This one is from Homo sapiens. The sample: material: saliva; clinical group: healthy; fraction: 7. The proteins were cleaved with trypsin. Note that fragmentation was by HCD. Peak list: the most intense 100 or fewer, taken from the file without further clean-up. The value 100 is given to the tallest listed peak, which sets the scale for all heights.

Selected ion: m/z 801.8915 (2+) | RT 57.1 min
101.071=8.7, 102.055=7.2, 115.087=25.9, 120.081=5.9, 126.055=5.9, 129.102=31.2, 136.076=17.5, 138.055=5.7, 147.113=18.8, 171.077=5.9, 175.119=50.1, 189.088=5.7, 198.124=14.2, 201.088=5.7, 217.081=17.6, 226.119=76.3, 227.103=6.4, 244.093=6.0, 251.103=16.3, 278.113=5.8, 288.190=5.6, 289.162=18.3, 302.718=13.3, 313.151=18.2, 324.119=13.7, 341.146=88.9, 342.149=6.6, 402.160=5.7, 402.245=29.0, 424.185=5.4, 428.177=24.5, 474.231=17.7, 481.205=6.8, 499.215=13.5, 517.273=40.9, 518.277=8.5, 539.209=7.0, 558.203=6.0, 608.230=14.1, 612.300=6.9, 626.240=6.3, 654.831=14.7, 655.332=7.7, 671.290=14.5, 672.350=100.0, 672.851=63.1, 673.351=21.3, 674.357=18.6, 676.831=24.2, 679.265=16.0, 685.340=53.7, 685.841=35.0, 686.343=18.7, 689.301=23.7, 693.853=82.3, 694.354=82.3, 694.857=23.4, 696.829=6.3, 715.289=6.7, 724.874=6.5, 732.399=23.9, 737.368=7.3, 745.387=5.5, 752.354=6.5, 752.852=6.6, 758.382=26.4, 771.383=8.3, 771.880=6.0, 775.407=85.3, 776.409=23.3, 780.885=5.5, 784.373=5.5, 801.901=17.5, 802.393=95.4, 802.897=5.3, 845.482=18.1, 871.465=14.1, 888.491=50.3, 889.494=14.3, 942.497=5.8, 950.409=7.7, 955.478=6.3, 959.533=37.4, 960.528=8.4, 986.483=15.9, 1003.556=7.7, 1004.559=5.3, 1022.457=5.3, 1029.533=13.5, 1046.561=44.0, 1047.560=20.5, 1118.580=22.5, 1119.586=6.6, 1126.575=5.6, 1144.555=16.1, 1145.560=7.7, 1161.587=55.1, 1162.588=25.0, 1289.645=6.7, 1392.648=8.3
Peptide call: ESPQDSAITR[Deamidated]DINR, secure, 99%
Formula: C64H107N21O27
Error: +2.4 ppm
Matched intensity: 59%
Protein match: Rab GTPase-activating protein 1 (RABGAP1, Q9Y3P9)
Protein positions: 599-612
Ion assignments: [(101.071, "imm(Q)"), (102.055, "a1"), (175.119, "y1"), (189.088, "a2"), (198.124, "int PQ-CO"), (217.081, "b2"), (226.119, "int PQ"), (244.093, "int QD"), (289.162, "y2"), (313.151, "int SPQ"), (341.146, "int PQD"), (342.149, "int PQD 13C"), (402.160, "int QDSA"), (402.245, "y3"), (424.185, "b4-H2O"), (428.177, "int SPQD"), (499.215, "int PQDSA"), (517.273, "y4"), (518.277, "y4 13C"), (539.209, "b5-H2O"), (612.300, "int PQDSAI"), (626.240, "b6-H2O"), (685.340, "y12-NH3++"), (685.841, "y12-NH3++ 13C"), (686.343, "y12-NH3++ 13C2"), (693.853, "y12++"), (694.354, "y12++ 13C"), (694.857, "y12++ 13C2"), (715.289, "b7"), (737.368, "y13++"), (758.382, "y6-NH3"), (775.407, "y6"), (776.409, "y6 13C"), (871.465, "y7-NH3"), (888.491, "y7"), (889.494, "y7 13C"), (942.497, "y8-NH3"), (959.533, "y8"), (1029.533, "y9-NH3"), (1046.561, "y9"), (1047.560, "y9 13C"), (1144.555, "y10-NH3"), (1145.560, "y10-NH3 13C"), (1161.587, "y10"), (1162.588, "y10 13C"), (1289.645, "y11")]